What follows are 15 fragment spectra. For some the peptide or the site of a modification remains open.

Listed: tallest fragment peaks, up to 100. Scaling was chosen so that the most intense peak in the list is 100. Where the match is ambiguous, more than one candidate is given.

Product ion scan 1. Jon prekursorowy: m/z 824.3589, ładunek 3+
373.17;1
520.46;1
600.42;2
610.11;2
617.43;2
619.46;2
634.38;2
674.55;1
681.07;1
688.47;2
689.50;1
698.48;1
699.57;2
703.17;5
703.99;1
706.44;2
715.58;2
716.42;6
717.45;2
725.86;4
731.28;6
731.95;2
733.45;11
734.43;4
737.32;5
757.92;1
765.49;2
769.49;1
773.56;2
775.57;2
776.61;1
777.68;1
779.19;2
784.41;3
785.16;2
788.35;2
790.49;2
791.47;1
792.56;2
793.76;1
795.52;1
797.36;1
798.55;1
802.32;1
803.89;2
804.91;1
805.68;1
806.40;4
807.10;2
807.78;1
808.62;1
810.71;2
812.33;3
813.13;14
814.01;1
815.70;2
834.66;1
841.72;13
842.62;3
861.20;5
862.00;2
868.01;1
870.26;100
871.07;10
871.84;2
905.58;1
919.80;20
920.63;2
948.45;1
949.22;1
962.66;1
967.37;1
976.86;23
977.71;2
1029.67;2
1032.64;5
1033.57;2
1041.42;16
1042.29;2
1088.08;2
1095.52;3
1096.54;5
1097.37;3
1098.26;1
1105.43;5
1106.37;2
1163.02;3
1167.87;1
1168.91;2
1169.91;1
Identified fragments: y6 at 706.44, b6 at 733.45, b6 iso1 at 734.43, y13 2+ at 784.41, y14 2+ at 813.13, y15 2+ at 841.72, y16 2+ at 870.26, y17 2+ at 919.80, y18 2+ at 976.86, y19 2+ at 1041.42
Putative IDs: {"FDQENVGGGYGEQQQQSGYHSR": "confident, 99%"}

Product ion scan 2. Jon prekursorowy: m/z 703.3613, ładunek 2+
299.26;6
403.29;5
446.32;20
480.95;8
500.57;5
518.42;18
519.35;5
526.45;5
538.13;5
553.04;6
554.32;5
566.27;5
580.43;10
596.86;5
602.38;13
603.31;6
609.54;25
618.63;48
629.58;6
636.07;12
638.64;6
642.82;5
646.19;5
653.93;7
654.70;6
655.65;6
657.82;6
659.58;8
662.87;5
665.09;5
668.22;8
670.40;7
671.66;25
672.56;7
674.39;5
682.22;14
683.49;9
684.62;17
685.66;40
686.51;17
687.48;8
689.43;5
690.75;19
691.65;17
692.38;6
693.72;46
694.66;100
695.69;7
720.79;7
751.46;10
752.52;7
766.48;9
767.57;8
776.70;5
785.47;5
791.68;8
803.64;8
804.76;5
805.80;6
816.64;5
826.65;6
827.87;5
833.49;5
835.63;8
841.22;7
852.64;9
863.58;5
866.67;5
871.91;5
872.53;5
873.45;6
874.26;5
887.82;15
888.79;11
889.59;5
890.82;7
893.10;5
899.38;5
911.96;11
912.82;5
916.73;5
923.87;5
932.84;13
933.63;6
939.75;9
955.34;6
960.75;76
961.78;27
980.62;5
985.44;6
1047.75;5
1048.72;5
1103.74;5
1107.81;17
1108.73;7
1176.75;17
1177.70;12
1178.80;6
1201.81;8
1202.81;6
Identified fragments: b3 at 299.26, b4 at 446.32, y9 2+ at 480.95, b5-NH3 at 526.45, y5 at 580.43, y11 2+ at 618.63, y6 at 693.72, prec-H2O 2+ at 694.66, b8 at 826.65, y8 at 863.58, y9 at 960.75, y9 iso1 at 961.78, y10 at 1107.81, y10 iso1 at 1108.73
Putative IDs: {"AVQM(ox)PGLLW(diox)GASK": "fairly confident, 85%"}

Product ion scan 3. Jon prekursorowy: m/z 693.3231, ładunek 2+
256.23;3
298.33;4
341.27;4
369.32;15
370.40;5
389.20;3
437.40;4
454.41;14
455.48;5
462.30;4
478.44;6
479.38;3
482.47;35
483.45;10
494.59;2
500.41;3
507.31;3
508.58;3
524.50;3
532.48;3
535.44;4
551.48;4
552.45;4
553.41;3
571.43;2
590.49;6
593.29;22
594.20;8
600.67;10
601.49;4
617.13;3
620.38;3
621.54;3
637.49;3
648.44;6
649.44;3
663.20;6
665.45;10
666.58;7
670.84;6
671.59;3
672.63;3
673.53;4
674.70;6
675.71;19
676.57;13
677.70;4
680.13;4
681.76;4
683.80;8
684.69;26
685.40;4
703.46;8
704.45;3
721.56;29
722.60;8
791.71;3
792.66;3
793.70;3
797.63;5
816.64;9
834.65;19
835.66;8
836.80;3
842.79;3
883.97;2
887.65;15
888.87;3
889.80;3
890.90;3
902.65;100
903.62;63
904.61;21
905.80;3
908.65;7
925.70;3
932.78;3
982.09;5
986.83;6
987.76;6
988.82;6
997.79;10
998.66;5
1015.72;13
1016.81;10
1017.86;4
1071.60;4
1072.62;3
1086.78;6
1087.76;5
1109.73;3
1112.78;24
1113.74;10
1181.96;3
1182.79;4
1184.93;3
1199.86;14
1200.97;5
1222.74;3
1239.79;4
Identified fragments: b2-H2O at 256.23, b3 at 389.20, y3 at 478.44, a4 at 524.50, b4 at 552.45, y4 at 593.29, y4 iso1 at 594.20, y9 2+ at 600.67, b5 at 665.45, prec-H2O 2+ at 684.69, y5-H2O at 703.46, y5 at 721.56, y5 iso1 at 722.60, y6-H2O at 816.64, y6 at 834.65, y6 iso1 at 835.66, b7 at 908.65, y7 at 997.79, y7 iso1 at 998.66, y8 at 1112.78, y8 iso1 at 1113.74, y9 at 1199.86, y9 iso1 at 1200.97, b9-NH3 at 1222.74, b9 at 1239.79
Putative IDs: {"WSDYIQDW(diox)IK": "fairly confident, 90%"}

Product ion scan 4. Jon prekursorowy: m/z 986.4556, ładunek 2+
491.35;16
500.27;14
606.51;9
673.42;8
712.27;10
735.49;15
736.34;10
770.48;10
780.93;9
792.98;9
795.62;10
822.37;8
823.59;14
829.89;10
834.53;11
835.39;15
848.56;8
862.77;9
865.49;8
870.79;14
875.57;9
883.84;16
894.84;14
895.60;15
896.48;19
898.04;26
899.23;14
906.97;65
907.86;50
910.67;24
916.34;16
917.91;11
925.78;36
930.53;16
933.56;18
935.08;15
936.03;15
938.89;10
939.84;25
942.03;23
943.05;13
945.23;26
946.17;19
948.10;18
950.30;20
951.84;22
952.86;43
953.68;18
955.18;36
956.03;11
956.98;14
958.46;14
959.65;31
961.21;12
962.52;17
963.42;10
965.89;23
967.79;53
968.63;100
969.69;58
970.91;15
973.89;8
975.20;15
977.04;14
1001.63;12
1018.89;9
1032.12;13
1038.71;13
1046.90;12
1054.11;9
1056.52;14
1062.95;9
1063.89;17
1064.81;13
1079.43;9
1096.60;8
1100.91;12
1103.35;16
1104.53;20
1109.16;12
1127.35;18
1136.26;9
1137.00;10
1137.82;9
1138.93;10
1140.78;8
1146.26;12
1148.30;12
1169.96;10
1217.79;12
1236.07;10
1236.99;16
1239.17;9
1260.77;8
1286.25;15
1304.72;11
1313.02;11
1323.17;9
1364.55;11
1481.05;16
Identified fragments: y4 at 491.35, y6 at 735.49, y7 at 834.53, y8 at 933.56, b13 at 1364.55
Putative IDs: {"ASPASEDIHEVVEDEQSK at M+2": "tentative, 50%"}

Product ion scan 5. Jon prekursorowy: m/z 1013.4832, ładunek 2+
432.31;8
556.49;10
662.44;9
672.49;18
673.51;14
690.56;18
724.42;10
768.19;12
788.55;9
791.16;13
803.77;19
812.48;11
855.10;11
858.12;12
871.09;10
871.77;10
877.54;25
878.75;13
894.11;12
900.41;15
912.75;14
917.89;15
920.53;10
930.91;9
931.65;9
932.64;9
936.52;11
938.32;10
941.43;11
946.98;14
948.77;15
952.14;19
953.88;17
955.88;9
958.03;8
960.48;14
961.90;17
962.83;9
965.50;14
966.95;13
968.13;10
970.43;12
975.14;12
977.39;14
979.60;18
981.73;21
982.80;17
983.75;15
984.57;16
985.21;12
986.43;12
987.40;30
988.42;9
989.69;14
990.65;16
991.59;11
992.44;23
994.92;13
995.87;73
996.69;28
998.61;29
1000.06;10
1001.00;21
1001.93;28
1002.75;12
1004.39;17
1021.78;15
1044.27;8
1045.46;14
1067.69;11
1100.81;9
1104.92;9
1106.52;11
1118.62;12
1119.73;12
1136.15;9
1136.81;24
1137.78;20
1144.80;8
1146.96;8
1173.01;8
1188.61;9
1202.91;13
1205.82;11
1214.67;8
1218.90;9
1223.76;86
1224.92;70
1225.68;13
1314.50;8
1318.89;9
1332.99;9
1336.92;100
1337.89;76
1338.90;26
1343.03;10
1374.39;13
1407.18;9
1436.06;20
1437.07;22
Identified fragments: b6-H2O at 672.49, b6 at 690.56, b7 at 803.77, y10 at 1021.78, y11 at 1136.81, y11 iso1 at 1137.78, y12-H2O at 1205.82, y12 at 1223.76, y12 iso1 at 1224.92, y13-H2O at 1318.89, y13 at 1336.92, y13 iso1 at 1337.89, y14 at 1436.06, y14 iso1 at 1437.07
Putative IDs: {"SW(diox)GDLVLSDGSTNTEALTK": "leaning, 80%"}

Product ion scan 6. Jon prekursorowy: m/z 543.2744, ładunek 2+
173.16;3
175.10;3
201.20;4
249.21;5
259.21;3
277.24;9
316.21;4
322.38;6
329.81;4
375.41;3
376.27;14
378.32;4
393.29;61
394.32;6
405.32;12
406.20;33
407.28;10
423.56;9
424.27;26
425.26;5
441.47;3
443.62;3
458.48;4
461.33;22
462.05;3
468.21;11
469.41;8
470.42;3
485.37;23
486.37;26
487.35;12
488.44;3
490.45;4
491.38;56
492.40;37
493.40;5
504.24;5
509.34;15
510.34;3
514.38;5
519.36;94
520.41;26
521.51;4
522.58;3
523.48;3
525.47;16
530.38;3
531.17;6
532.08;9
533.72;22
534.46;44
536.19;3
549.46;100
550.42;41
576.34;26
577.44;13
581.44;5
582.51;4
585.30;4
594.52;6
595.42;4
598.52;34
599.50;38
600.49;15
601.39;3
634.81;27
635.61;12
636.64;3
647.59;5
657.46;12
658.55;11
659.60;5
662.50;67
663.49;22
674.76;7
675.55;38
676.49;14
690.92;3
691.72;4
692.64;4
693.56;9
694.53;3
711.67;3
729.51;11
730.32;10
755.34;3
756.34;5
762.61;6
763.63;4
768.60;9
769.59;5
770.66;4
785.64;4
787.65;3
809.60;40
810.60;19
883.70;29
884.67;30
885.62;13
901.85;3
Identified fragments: a2 at 249.21, b2-H2O at 259.21, b2 at 277.24, y2-NH3 at 376.27, y2 at 393.29, y2 iso1 at 394.32, y6 2+ at 405.32, b3-H2O at 406.20, b3-H2O iso1 at 407.28, b3 at 424.27, b3 iso1 at 425.26, y3 at 492.40, y3 iso1 at 493.40, b4-H2O at 519.36, b4-H2O iso1 at 520.41, prec-H2O 2+ at 534.46, y4 at 549.46, y4 iso1 at 550.42, b5-H2O at 576.34, b5-H2O iso1 at 577.44, b5 at 594.52, y5 at 662.50, y5 iso1 at 663.49, b6 at 693.56, b6 iso1 at 694.53, y6 at 809.60, y6 iso1 at 810.60
Putative IDs: {"EFFIGVW(diox)R": "fairly confident, 90%"}

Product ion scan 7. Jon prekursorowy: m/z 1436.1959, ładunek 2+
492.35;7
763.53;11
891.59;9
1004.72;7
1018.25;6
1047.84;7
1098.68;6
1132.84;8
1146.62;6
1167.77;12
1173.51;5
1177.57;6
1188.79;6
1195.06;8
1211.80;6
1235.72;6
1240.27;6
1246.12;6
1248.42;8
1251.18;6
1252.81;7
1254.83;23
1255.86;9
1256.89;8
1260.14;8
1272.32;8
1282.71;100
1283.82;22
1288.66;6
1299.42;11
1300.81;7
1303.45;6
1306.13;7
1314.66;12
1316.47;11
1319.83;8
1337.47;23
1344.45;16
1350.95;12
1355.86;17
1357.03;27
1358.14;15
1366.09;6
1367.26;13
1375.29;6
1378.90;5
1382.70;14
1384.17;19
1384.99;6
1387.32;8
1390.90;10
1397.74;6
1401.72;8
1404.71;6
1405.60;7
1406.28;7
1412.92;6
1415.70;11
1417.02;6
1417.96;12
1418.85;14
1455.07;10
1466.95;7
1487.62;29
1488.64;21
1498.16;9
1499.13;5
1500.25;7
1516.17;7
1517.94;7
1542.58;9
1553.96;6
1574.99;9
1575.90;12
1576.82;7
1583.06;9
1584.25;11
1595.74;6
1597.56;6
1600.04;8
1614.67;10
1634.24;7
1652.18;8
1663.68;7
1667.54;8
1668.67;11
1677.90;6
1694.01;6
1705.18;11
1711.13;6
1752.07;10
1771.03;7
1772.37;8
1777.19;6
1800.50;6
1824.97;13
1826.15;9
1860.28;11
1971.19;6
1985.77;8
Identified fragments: y4 at 492.35, y7 at 763.53, y8 at 891.59, y9 at 1004.72, b10 at 1047.84, a11 at 1132.84, y10 at 1167.77, y11 at 1254.83, y11 iso1 at 1255.86, b12 at 1288.66, y23-H2O 2+ at 1299.42, y12 at 1355.86, b13 at 1417.02, y13 at 1455.07, y14 at 1583.06, y14 iso1 at 1584.25, b15-NH3 at 1600.04, y15-NH3 at 1694.01, y15 at 1711.13
Putative IDs: {"VVGDSQNTM(ox)VLQQVTSYLQGDVESEK at M+1": "fairly confident, 90%"}

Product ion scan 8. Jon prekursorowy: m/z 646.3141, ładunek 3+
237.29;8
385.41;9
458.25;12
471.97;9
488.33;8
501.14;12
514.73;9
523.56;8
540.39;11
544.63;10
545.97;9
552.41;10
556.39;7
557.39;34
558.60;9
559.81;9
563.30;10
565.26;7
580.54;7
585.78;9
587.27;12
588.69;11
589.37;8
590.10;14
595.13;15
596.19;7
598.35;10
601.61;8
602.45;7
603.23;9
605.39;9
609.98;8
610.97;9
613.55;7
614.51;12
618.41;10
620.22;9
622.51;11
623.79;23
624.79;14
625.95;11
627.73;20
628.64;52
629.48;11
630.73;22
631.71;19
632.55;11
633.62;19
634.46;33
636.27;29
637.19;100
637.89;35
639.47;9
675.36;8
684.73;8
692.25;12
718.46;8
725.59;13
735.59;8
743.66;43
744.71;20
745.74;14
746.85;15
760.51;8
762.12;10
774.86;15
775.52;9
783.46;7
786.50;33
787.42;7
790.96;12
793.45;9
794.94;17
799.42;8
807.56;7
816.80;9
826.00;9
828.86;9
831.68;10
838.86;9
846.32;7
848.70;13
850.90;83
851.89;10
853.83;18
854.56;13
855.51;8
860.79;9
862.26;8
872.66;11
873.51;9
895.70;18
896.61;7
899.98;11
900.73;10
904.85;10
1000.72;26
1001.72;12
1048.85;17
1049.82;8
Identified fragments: y9-H2O 2+ at 556.39, y9 2+ at 565.26, y13 2+ at 743.66, b8 at 807.56, y15 2+ at 850.90, b16 2+ at 895.70, y16 2+ at 899.98
Putative IDs: {"HVITPSTAEGAFHYYDK at M+1": "confident, 99%"}

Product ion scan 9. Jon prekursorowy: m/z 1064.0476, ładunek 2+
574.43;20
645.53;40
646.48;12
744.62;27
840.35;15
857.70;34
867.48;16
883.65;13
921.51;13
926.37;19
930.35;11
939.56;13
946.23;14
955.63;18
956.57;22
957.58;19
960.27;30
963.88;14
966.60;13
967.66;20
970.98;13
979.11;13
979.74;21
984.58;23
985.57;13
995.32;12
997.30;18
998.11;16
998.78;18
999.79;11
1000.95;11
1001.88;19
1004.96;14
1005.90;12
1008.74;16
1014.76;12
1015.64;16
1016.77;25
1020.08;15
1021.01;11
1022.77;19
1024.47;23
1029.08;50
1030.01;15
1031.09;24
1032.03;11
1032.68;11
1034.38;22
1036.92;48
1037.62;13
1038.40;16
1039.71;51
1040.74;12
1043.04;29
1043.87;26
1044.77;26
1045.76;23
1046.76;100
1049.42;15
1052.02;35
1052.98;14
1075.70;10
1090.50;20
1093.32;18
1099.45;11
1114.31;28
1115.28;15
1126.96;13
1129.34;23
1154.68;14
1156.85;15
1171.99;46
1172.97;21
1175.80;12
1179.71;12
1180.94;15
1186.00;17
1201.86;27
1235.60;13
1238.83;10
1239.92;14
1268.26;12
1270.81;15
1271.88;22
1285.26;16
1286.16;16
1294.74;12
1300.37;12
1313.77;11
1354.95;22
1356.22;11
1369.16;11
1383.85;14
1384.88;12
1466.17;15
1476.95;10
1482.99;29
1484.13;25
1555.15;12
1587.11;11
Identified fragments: y5 at 574.43, y6 at 645.53, y6 iso1 at 646.48, y7 at 744.62, y8 at 857.70, b8-NH3 at 939.56, b8 at 956.57, y11 at 1171.99, y11 iso1 at 1172.97, b11 at 1270.81, b12 at 1383.85, b12 iso1 at 1384.88, b13 at 1482.99, b13 iso1 at 1484.13
Putative IDs: {"DVQEQENLGAWLVAANTIR": "leaning, 65%"}

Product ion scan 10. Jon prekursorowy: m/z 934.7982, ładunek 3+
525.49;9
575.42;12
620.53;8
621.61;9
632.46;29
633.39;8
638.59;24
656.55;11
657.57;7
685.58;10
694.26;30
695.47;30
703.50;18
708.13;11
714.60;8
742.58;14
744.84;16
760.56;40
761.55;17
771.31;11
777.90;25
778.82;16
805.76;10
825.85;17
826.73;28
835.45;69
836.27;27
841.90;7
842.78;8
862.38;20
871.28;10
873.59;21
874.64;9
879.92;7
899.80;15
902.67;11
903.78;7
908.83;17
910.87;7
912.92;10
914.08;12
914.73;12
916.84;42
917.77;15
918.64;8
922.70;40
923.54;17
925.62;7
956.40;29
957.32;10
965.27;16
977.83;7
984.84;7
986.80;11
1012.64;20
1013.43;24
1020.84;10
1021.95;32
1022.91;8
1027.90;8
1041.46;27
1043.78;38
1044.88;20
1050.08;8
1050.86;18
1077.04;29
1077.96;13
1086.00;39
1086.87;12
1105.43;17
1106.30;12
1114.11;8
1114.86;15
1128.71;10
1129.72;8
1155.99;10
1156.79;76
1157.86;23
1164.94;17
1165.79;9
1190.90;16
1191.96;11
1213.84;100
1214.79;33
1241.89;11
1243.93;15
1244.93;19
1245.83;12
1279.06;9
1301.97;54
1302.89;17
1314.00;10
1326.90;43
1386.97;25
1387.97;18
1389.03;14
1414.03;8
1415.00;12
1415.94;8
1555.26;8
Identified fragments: y5 at 575.42, y6 at 632.46, y6 iso1 at 633.39, y7 at 703.50, y8 at 760.56, y8 iso1 at 761.55, y9 at 873.59, y9 iso1 at 874.64, b17 2+ at 879.92, b18 2+ at 908.83, b19 2+ at 965.27, y10 at 986.80, b20 2+ at 1021.95, y11 at 1043.78, y11 iso1 at 1044.88, b21 2+ at 1050.08, b22 2+ at 1086.00, b23 2+ at 1114.11, y12 at 1156.79, y12 iso1 at 1157.86, b24 2+ at 1164.94, y13 at 1243.93, b26 2+ at 1279.06
Putative IDs: {"LSHDTDSEVAM(ox)AATISLGLIGAGTNNAR at M+1": "fairly confident, 90%"}

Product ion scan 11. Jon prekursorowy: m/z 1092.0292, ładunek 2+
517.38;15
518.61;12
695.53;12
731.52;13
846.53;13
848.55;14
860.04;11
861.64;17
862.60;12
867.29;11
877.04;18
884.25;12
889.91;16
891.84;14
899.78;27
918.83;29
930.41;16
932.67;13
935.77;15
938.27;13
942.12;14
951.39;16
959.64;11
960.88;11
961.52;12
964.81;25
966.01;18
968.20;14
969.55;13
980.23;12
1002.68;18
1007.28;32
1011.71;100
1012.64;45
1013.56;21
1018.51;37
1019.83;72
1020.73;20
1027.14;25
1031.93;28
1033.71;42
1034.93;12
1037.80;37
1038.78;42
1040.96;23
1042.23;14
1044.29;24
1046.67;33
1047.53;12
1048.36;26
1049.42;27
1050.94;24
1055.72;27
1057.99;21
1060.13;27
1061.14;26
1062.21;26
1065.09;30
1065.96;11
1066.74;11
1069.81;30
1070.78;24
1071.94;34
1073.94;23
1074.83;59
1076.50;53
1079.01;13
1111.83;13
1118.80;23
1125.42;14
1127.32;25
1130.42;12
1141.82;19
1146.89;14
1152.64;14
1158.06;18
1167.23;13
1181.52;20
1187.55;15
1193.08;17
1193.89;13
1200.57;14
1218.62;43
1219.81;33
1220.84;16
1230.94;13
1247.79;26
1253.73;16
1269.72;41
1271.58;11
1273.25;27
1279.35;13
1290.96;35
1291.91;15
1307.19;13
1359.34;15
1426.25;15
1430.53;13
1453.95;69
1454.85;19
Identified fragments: b5 at 517.38, y8 at 861.64, y8 iso1 at 862.60, y9 at 918.83, b9 at 964.81, y10 at 1019.83, y10 iso1 at 1020.73, y11 at 1118.80, y12 at 1219.81, y12 iso1 at 1220.84, b12-H2O at 1247.79, y13 at 1290.96, y13 iso1 at 1291.91, y14 at 1453.95, y14 iso1 at 1454.85
Putative IDs: {"VDTNSNVYATVTGN(deam)EVSQGVK": "tentative, 55%", "VDTNSNVYATVTGNEVSQ(deam)GVK": "doubtful, 5%"}

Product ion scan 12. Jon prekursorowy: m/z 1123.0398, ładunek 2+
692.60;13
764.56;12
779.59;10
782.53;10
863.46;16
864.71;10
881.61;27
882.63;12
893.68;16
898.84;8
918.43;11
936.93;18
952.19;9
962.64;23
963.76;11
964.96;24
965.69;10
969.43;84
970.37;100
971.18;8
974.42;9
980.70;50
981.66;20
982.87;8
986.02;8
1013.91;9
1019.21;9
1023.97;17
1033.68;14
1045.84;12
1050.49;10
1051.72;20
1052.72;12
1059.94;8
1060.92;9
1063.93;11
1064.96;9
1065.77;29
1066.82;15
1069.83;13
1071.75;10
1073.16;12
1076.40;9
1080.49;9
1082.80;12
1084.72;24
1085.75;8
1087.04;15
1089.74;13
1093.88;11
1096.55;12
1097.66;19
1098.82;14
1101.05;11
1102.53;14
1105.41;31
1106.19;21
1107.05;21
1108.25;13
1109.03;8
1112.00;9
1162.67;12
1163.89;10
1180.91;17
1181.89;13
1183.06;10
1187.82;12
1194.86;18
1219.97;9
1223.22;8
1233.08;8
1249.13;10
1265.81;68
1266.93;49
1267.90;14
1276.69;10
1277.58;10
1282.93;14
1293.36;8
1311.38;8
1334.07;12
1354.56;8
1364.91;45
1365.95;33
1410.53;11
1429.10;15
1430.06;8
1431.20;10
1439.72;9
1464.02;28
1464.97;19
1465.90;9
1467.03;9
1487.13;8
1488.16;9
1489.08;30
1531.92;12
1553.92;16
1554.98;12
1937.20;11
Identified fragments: y6 at 692.60, b7-H2O at 764.56, y7 at 779.59, b7 at 782.53, b8 at 881.61, b8 iso1 at 882.63, y8 at 893.68, b9-H2O at 962.64, b9-H2O iso1 at 963.76, b9 at 980.70, b9 iso1 at 981.66, b10-H2O at 1033.68, b10 at 1051.72, b10 iso1 at 1052.72, y10 at 1065.77, y10 iso1 at 1066.82, b11-H2O at 1162.67, b11 at 1180.91, b11 iso1 at 1181.89, y11 at 1194.86, y12 at 1265.81, y12 iso1 at 1266.93, y13 at 1364.91, y13 iso1 at 1365.95, y14 at 1464.02, y14 iso1 at 1464.97, b15 at 1553.92, b15 iso1 at 1554.98
Putative IDs: {"GAM(ox)EYTIVVAETANSPATLQY": "fairly confident, 90%"}

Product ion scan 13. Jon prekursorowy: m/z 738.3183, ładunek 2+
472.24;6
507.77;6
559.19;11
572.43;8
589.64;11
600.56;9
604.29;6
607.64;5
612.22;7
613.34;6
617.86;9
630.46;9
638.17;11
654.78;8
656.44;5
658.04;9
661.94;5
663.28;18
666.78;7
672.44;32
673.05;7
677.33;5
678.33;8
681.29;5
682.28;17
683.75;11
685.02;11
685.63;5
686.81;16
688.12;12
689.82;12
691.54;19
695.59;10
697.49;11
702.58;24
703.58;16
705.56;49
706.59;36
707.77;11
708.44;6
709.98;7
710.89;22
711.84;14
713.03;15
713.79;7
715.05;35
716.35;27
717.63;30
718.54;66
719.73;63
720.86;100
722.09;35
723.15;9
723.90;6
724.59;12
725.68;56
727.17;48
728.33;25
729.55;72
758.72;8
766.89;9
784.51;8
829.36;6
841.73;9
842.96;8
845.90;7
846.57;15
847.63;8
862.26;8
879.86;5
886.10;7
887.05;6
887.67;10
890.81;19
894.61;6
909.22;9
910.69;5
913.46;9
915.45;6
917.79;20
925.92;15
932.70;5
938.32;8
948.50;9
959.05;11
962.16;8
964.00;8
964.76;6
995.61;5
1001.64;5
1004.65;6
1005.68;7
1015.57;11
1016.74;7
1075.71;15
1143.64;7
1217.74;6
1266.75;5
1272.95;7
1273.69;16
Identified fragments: b5 at 472.24, b6 at 559.19, b7-H2O at 612.22, b7 at 630.46, y6 at 718.54, prec-H2O 2+ at 729.55, y7-NH3 at 829.36, b10 at 1015.57, b10 iso1 at 1016.74, b11 at 1143.64
Putative IDs: {"SSPEASAQEQQEAN": "tentative, 55%"}

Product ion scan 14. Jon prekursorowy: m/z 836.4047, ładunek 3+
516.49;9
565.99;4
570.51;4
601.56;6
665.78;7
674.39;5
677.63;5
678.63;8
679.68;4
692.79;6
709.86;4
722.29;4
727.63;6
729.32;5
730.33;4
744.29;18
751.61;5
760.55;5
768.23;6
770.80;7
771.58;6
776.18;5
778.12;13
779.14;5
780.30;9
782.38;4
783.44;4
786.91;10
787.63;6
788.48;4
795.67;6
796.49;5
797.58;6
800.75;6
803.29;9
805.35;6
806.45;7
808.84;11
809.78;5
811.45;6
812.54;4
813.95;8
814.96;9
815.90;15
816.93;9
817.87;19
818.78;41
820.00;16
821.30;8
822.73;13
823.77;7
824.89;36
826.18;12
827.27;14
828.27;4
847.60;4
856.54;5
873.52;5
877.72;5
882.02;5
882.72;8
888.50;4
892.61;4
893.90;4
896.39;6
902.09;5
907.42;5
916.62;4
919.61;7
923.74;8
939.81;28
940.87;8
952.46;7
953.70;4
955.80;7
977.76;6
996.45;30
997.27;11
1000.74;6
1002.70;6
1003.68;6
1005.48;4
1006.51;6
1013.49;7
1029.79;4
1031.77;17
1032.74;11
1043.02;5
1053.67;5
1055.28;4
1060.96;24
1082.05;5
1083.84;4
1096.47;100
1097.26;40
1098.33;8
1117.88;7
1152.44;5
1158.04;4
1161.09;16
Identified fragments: b4 or y9 2+ at 516.49, y14 2+ at 744.29, b14-H2O 2+ at 778.12, b14 2+ at 786.91, y7 at 797.58, y15 2+ at 817.87, b7 at 873.52, y17 2+ at 939.81, y18 2+ at 996.45, y9 at 1031.77, y9 iso1 at 1032.74, y19 2+ at 1060.96, y20 2+ at 1096.47
Putative IDs: {"WEAELDEFGVEGIPHFAFLDGK at M+1": "confident, 99%"}

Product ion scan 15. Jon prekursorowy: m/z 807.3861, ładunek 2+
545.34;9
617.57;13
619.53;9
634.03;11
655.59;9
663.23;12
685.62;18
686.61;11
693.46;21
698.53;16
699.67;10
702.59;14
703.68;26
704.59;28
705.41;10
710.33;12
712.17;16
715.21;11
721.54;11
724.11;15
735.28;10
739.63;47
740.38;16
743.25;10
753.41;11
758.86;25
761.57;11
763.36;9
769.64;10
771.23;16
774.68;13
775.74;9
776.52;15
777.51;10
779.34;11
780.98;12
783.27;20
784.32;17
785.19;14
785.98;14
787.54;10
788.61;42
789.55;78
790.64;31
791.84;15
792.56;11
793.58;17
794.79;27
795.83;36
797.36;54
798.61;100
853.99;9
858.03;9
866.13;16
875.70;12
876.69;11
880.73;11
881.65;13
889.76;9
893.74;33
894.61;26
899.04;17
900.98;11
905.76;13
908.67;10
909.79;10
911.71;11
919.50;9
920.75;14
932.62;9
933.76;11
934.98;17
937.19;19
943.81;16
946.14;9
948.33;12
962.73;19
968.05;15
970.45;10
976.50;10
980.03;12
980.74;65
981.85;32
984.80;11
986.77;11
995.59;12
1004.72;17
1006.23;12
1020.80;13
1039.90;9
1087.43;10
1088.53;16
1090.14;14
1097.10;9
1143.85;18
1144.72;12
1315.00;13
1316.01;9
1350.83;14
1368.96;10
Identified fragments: y5 at 545.34, b6-NH3 at 617.57, y7 at 703.68, b7 at 721.54, prec-H2O 2+ at 798.61, y8 at 893.74, b8 at 911.71, y9 at 980.74, y9 iso1 at 981.85, y10 at 1143.85, y10 iso1 at 1144.72, y12 at 1315.00, y12 iso1 at 1316.01, b13-H2O at 1350.83
Putative IDs: {"LDAGNYSW(kyn)GTEAVAR": "fairly confident, 90%"}

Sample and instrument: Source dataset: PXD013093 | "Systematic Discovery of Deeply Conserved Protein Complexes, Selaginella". Organism of origin: Selaginella moellendorffii. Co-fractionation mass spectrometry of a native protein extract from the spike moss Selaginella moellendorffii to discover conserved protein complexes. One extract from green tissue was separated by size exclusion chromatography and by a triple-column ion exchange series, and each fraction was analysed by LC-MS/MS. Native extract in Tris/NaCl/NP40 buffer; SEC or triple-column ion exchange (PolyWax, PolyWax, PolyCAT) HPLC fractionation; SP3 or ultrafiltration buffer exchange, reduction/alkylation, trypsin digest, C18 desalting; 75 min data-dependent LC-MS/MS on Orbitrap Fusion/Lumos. Enzymatic digestion was performed using trypsin. Acquisition instrument: Orbitrap Fusion Lumos. Fragment tolerance: 0.5 m/z.